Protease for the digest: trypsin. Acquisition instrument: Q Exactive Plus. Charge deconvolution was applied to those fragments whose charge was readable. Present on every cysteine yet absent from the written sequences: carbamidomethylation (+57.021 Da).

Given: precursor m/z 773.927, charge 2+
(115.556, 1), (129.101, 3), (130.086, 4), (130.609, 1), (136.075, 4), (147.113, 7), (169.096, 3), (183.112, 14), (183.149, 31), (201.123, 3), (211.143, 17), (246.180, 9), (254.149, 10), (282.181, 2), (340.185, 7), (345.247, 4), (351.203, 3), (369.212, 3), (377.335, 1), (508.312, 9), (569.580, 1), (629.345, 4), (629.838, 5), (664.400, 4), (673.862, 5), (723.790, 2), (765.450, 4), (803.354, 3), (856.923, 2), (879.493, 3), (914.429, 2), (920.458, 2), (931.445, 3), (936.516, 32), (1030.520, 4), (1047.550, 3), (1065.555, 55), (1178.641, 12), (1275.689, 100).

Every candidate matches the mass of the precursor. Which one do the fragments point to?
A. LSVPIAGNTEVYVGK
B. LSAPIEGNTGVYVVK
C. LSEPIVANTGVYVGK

LSAPIEGNTGVYVVK, candidate B. Match counts for b and y ions: 3 for A, 14 for B and 3 for C.

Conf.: confident
What each peak is: 147.113 y(1) +K, 246.180 y(2) +V, 345.247 y(3) +V, 508.312 y(4) +Y, 664.400 y(6) +GV, 765.450 y(7) +T, 879.493 y(8) +N, 936.516 y(9) +G, 1065.555 y(10) +E, 1178.641 y(11) +I, 1275.689 y(12) +P, 673.862 y(13)++ +A, 201.123 b(2) +LS, 369.212 b(4) +AP, 129.101 y(1)-H2O, 130.086 y(1)-NH3, 1047.550 y(10)-H2O, 629.345 y(12)-H2O++, 629.838 y(12)-NH3++, 183.112 b(2)-H2O, 254.149 b(3)-H2O, 351.203 b(4)-H2O, 169.096 int(AP), 183.149 int(PI-CO), 211.143 int(PI), 282.181 int(API), 340.185 int(PIE), 136.075 immonium Y